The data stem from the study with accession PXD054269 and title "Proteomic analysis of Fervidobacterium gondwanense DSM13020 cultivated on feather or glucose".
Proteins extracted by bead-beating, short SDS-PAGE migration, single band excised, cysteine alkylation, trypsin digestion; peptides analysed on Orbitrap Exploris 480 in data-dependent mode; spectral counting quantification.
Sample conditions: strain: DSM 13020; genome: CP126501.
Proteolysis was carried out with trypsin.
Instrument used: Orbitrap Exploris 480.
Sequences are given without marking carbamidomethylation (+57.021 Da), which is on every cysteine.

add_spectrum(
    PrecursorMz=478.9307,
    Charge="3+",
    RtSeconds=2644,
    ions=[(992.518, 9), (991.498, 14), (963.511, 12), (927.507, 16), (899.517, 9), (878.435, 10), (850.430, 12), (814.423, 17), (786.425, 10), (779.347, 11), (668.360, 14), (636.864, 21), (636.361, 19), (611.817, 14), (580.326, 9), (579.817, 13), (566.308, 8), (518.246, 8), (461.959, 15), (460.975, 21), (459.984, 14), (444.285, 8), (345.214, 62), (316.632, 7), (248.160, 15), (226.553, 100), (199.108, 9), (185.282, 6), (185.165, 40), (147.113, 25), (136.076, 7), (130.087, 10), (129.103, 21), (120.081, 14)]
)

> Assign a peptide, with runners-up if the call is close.
VIM(ox)RVDFNVPTK
Est. probability: 0.99

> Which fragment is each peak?
  120.08 F immonium
  129.10 y1-H2O+
  130.09 y1-NH3+
  147.11 y1+
  185.17 a2+
  248.16 y2+
  345.21 y3+
  444.29 y4+
  579.82 y10-CH4SO++
  611.82 y10++
  636.36 y11-CH4SO++
  636.86 y11-CH4SO++ isotope
  668.36 y11++
  927.51 b8-CH4SO+
  963.51 a8+
  991.50 b8+

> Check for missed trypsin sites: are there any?
1 skipped, after R4.

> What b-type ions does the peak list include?
b8.

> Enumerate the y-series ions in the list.
y1, y2, y3, y4, y10 and y11.

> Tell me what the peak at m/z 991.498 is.
The m/z 991.498 peak is b8+, meaning the first 8 residues (VIMRVDFN), charge 1+.